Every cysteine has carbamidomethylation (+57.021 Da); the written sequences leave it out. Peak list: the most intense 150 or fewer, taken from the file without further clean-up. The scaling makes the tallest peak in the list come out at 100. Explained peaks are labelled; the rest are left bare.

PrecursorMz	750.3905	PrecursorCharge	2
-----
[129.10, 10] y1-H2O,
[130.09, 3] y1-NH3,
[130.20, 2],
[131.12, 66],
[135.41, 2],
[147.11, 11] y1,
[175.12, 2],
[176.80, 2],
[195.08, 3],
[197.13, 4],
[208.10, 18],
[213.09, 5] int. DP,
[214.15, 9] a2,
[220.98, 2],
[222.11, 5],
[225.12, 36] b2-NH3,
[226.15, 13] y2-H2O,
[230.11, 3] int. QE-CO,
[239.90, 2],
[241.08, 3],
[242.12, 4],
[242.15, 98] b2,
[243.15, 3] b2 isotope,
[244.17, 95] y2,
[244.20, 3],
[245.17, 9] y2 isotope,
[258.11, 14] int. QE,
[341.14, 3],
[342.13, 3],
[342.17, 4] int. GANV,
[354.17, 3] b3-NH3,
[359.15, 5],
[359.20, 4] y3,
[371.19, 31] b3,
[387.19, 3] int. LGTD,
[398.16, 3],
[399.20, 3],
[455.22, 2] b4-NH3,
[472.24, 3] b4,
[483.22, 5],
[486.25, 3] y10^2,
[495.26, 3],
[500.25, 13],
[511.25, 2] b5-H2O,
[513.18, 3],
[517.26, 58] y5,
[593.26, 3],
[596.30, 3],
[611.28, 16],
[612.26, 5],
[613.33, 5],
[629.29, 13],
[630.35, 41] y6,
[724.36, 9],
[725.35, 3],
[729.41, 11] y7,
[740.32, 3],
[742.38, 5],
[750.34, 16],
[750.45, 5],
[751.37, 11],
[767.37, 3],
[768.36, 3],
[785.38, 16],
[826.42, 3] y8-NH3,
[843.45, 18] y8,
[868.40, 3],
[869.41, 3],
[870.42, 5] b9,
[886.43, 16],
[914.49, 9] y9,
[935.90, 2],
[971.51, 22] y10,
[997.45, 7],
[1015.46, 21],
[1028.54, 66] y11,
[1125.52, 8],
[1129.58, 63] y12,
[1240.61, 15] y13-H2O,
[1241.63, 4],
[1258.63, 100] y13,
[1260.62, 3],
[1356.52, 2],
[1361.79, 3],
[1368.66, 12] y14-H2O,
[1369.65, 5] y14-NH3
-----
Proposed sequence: LQETGGANVLGTDPK, firm, 99%
Formula: C63H106N18O24; Monoisotopic mass: 1498.7627 Da; Explained intensity: 69%; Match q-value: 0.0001

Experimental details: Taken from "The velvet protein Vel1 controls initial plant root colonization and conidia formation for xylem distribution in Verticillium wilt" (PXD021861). The sample derives from Verticillium dahliae JR2. Proteins were cut into peptides with trypsin. Mass spectrometer used: Q Exactive HF. These are deconvoluted peaks, so an ion of higher charge, the precursor included, can appear at its 1+ m/z.